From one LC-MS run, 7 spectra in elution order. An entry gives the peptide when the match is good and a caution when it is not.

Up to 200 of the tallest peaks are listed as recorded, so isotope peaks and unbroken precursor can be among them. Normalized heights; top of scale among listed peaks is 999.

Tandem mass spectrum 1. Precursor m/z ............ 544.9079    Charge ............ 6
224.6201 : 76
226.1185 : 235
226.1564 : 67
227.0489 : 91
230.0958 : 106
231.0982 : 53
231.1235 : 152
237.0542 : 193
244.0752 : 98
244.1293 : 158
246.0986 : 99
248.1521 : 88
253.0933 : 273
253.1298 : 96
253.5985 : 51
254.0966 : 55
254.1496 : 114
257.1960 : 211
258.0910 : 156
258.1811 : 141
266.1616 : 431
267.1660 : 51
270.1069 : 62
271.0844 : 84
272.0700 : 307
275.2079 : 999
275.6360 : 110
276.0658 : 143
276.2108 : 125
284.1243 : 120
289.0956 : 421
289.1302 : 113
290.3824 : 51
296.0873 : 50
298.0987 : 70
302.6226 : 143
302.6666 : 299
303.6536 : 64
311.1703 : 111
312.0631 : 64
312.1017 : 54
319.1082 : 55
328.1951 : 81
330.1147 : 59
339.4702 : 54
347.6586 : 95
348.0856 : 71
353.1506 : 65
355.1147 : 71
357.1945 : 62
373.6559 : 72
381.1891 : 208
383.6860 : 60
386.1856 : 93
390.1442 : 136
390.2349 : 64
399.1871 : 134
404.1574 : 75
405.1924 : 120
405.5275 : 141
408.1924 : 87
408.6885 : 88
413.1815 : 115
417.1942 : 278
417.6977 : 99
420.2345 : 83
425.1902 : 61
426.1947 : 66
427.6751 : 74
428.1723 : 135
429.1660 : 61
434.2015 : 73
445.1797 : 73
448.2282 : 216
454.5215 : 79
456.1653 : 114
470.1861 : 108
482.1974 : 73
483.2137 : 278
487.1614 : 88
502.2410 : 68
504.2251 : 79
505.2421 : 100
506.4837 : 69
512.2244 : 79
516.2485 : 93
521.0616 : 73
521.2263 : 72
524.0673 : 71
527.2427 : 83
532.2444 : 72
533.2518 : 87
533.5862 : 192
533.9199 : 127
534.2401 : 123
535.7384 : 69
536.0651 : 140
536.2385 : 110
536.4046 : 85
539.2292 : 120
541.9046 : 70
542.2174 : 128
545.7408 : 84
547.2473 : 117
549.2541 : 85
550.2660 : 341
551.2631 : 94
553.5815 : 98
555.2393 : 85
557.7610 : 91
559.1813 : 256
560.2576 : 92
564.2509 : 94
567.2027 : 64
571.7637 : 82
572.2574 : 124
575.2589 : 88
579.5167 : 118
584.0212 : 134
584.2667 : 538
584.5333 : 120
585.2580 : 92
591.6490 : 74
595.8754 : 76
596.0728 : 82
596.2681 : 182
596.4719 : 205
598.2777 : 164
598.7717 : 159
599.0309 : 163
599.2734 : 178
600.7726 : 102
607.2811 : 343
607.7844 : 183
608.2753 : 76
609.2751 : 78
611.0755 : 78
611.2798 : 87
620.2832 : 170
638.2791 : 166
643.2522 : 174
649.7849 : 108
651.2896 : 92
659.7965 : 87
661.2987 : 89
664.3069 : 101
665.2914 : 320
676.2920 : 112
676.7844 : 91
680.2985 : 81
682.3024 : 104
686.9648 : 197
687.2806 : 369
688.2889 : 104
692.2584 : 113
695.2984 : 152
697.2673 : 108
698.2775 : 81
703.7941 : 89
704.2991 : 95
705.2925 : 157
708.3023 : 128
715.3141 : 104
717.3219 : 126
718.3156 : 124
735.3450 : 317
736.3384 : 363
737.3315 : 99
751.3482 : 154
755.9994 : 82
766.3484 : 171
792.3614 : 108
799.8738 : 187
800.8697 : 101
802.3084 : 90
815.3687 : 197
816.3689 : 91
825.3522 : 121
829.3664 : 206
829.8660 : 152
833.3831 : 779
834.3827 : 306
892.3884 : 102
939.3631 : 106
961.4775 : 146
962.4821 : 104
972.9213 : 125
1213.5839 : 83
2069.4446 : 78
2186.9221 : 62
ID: unidentified

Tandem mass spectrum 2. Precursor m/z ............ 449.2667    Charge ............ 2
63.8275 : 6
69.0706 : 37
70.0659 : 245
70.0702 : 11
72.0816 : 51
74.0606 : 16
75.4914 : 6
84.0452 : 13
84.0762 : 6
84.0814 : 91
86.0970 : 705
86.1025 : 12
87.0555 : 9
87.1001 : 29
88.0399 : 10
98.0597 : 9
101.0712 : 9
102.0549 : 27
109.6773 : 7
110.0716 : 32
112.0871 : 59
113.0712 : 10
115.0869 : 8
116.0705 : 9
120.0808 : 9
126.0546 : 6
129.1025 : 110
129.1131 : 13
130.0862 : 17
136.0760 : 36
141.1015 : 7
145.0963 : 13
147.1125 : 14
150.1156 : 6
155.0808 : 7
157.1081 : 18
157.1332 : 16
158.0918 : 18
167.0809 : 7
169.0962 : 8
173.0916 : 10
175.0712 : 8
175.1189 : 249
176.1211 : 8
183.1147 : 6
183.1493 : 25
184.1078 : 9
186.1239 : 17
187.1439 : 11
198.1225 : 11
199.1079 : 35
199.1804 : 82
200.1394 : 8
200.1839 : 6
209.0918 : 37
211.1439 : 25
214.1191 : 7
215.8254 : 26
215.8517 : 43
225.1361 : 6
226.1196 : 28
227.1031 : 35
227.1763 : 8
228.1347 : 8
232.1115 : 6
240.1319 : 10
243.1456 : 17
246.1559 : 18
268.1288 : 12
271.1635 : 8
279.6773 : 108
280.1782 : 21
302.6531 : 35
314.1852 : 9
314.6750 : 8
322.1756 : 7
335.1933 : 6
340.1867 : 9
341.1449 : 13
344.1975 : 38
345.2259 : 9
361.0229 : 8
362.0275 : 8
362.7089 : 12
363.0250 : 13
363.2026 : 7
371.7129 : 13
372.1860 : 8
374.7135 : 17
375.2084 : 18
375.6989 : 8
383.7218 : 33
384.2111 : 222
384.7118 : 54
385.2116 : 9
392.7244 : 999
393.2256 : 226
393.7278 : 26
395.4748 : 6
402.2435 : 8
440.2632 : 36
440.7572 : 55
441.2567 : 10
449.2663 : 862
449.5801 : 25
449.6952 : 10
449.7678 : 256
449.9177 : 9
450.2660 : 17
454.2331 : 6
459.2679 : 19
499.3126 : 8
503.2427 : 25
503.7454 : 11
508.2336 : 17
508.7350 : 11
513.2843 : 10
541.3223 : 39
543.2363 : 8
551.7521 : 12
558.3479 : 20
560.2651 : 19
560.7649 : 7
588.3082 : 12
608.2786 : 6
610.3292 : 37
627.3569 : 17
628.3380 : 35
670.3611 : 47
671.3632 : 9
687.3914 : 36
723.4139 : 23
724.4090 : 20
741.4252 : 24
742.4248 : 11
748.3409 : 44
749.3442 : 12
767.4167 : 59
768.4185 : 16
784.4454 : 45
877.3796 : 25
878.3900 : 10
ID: KVPNGGGLR 50%; else IPENIRR 15%
Matched peaks (top candidate): 449.2663 (prec++); 86.0970 (L/I immonium); 449.7678 (prec++ isotope); 175.1189 (y1); 70.0659 (P immonium); 84.0814 (K-NH3 immonium); 112.0871 (R-NH3 immonium); 440.7572 (prec-NH3++); 72.0816 (V immonium); 670.3611 (y7); 610.3292 (b7); 440.2632 (prec-H2O++); 87.1001 (L/I immonium isotope); 211.1439 (b2-NH3); 723.4139 (b8); 459.2679 (y5); 157.1081 (y1-H2O); 158.0918 (y1-NH3); 450.2660 (prec++ 2nd isotope); 129.1131 (R immonium); 240.1319 (b5-NH3++); 441.2567 (prec-NH3++ isotope); 671.3632 (y7 isotope); 87.0555 (N immonium); 345.2259 (y3); 228.1347 (internal-GGL); 176.1211 (y1 isotope); 402.2435 (y4)

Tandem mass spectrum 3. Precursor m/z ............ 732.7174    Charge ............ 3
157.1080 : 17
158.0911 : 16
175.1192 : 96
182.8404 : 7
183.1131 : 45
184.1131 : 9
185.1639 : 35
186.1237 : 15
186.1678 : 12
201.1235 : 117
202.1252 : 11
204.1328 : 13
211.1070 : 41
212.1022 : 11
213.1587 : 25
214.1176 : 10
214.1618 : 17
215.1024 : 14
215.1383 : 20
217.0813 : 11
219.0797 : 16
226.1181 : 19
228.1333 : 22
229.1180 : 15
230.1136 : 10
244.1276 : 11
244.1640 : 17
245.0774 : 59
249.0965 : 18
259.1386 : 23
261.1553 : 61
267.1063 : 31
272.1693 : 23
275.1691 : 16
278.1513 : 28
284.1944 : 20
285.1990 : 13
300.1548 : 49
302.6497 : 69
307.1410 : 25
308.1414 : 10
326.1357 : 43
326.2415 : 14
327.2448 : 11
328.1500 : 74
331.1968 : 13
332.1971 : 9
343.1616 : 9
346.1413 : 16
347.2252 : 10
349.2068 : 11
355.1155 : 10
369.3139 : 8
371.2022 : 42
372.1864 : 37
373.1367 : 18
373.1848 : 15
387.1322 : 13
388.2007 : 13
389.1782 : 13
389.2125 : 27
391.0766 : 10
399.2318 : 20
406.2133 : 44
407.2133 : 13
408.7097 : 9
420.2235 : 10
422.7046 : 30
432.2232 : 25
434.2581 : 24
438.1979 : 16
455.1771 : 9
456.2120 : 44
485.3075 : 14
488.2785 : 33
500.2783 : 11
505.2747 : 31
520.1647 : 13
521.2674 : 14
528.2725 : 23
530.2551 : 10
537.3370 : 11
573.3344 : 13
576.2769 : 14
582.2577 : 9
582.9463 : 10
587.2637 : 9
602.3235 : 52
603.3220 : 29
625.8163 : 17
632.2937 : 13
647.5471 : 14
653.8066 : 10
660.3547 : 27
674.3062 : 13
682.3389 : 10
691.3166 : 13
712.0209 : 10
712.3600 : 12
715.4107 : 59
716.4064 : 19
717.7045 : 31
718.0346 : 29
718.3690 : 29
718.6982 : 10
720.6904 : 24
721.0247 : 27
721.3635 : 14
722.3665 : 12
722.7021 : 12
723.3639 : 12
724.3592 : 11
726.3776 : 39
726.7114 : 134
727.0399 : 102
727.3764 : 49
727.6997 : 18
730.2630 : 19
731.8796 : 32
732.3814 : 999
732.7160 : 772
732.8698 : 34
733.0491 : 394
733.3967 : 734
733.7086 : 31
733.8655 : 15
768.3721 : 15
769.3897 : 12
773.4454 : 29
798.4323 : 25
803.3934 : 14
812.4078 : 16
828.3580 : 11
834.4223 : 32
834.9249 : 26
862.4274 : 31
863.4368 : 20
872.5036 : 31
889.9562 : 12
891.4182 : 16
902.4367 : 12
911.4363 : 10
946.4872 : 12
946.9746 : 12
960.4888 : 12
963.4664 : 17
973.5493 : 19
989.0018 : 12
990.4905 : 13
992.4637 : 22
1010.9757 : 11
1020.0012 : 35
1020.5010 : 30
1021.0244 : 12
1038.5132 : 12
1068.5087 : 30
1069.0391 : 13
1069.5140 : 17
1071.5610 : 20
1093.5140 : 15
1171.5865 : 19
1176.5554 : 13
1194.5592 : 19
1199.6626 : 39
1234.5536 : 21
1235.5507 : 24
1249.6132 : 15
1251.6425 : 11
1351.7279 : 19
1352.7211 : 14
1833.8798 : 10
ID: no peptide assigned
Several fragments fit a peptide of similar m/z: AAQTTTSIDGSPMGK (2+, m/z 732.85): 204.1328 (y2); 372.1864 (b4); 576.2769 (y6); 891.4182 (y9); 1093.5140 (y11); 1194.5592 (y12)

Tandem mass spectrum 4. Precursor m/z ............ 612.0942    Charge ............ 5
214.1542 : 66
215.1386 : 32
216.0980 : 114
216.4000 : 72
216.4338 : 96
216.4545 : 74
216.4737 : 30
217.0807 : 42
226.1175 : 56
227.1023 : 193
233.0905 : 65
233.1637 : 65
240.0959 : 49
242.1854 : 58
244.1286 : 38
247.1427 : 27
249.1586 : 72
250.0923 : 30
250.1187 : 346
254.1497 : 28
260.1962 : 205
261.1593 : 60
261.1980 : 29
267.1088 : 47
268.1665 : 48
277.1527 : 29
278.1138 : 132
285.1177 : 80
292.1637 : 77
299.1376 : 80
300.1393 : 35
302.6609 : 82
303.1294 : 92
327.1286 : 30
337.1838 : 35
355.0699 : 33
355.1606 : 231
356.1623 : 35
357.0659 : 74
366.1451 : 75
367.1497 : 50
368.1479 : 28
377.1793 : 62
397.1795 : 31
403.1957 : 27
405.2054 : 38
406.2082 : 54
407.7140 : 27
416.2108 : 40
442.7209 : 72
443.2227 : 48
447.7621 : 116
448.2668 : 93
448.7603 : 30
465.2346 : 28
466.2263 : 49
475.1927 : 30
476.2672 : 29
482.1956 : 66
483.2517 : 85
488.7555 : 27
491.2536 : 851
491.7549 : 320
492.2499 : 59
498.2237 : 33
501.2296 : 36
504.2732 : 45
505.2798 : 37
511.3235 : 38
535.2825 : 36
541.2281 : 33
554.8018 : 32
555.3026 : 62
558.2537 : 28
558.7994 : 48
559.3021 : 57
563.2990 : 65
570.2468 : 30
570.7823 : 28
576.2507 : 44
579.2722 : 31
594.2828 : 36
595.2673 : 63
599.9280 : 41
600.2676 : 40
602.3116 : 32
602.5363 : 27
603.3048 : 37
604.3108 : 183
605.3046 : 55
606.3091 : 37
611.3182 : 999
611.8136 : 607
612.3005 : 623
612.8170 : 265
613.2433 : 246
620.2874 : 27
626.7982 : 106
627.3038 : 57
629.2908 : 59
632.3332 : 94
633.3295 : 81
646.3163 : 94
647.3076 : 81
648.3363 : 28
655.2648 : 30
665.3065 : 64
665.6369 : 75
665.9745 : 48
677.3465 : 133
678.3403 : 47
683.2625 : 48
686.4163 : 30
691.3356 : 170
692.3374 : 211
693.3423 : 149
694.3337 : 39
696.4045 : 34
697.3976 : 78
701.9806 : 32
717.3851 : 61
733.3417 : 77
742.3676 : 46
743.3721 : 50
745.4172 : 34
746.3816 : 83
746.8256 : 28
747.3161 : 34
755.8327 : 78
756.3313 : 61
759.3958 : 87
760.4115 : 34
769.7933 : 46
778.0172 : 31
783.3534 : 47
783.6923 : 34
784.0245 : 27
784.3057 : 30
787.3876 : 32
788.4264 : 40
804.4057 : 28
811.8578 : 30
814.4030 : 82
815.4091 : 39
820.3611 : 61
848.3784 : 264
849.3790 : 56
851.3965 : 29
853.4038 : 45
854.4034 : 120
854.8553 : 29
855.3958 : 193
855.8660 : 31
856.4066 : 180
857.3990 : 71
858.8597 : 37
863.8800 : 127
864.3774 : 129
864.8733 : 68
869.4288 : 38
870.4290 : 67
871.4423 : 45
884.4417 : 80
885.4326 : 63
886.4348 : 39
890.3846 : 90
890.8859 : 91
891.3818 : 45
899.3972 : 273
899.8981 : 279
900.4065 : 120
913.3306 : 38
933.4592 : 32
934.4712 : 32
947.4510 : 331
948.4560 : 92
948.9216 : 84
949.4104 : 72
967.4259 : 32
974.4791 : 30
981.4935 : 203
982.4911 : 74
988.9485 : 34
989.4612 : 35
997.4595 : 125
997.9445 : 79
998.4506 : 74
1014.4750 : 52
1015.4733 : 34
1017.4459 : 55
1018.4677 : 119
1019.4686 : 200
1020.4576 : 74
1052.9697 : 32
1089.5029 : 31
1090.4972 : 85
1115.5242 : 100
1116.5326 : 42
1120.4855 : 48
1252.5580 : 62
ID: unknown

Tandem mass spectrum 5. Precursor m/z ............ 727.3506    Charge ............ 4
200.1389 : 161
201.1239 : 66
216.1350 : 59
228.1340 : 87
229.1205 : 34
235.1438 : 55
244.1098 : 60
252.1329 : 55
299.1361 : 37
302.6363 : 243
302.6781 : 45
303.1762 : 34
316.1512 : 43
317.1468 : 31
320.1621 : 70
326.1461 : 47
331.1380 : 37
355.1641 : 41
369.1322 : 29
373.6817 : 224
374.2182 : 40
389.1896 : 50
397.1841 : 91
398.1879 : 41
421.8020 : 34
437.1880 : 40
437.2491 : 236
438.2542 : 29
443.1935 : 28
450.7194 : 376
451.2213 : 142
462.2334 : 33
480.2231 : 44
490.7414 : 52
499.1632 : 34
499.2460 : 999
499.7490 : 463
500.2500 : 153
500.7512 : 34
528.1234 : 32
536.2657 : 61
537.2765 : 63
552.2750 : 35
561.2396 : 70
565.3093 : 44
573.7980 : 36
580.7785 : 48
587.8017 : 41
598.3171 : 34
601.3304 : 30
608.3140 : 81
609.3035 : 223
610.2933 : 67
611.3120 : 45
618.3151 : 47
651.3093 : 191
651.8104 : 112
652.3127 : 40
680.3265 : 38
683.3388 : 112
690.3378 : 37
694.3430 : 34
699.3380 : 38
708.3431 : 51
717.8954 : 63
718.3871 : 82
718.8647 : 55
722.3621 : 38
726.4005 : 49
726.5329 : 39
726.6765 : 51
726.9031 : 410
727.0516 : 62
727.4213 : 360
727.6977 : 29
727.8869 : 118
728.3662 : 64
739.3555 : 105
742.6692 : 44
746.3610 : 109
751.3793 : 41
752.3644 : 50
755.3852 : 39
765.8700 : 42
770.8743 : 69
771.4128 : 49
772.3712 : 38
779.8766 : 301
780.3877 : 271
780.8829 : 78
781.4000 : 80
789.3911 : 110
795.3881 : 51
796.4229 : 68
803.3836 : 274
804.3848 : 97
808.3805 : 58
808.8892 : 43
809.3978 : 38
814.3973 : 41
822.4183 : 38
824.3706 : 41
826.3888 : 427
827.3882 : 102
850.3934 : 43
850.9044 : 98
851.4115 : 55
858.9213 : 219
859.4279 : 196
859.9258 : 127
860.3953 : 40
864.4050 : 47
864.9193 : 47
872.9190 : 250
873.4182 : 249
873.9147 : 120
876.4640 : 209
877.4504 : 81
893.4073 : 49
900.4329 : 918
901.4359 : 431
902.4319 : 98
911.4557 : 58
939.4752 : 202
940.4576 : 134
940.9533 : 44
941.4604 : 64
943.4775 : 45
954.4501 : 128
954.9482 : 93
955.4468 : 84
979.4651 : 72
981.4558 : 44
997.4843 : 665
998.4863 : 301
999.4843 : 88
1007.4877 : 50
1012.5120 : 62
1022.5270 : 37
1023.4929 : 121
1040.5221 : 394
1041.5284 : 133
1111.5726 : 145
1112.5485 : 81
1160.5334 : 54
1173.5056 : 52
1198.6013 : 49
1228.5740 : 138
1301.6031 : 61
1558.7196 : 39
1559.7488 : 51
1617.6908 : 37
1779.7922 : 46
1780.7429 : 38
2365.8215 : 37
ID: no confident match

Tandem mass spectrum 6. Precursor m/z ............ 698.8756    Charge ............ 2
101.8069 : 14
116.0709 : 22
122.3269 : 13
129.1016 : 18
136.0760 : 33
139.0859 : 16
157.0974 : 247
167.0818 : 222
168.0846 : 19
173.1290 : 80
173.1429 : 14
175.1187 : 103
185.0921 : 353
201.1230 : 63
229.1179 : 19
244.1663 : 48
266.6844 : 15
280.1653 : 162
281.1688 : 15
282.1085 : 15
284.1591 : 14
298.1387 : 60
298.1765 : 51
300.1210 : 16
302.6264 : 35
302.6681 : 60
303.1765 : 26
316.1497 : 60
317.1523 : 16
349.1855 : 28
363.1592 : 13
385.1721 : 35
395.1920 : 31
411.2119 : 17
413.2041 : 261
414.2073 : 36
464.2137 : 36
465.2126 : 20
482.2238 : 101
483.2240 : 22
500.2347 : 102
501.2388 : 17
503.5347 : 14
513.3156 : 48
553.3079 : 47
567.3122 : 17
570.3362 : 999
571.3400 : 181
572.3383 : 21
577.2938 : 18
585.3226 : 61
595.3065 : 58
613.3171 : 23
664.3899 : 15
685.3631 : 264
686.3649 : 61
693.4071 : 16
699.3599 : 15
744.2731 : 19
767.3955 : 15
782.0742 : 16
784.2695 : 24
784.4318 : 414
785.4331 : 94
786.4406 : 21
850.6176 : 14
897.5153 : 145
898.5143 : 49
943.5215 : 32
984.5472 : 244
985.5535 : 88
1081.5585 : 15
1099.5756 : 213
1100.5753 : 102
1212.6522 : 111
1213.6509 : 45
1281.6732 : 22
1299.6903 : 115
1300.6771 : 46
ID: no confident match

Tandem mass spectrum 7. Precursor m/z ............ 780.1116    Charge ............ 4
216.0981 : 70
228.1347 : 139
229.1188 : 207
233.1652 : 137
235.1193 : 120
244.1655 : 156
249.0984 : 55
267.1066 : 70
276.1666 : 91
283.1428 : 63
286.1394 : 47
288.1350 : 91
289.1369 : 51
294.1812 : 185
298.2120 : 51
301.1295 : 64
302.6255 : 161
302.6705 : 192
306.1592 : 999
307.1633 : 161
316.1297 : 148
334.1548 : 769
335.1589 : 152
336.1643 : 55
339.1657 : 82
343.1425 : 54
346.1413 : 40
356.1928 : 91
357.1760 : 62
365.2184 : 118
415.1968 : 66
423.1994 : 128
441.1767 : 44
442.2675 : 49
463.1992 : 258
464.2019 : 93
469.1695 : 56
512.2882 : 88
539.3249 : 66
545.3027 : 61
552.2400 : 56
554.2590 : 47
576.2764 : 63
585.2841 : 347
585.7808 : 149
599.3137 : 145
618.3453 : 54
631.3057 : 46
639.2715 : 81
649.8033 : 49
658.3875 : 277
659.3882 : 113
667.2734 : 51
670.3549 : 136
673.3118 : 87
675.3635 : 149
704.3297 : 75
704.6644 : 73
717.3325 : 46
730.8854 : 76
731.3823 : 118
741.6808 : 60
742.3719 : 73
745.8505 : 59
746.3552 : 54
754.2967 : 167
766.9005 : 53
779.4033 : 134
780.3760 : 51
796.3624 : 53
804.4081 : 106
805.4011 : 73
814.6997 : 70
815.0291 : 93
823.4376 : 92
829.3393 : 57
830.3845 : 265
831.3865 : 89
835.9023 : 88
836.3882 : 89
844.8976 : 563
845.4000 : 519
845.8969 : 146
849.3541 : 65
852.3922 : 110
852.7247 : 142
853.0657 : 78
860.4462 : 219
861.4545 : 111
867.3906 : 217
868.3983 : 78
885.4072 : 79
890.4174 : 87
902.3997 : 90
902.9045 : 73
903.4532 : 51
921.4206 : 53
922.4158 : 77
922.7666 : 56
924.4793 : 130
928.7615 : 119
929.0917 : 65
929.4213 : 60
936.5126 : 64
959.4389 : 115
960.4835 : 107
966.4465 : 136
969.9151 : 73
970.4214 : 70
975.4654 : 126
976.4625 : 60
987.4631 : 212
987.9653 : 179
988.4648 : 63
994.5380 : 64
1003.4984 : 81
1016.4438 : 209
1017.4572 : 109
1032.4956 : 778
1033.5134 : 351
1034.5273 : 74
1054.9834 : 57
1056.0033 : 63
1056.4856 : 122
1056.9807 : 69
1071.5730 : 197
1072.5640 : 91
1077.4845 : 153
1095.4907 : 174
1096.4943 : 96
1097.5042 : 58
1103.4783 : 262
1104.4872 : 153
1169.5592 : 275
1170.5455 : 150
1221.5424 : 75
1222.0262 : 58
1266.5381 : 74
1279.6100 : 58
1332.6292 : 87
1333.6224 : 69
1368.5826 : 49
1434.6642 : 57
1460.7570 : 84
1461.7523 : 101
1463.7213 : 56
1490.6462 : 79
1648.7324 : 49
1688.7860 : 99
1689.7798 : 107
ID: unknown

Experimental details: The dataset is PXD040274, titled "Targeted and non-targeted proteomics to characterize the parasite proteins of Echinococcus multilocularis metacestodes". Source species: Echinococcus multilocularis. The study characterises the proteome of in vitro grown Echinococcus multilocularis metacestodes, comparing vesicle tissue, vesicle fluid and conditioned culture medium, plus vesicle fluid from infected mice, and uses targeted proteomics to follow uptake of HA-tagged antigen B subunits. The sample: material: metacestode vesicle tissue; method: nanoLC C18, Q Exactive, data-dependent label-free. The sample was digested using trypsin. Fragmentation mode: HCD.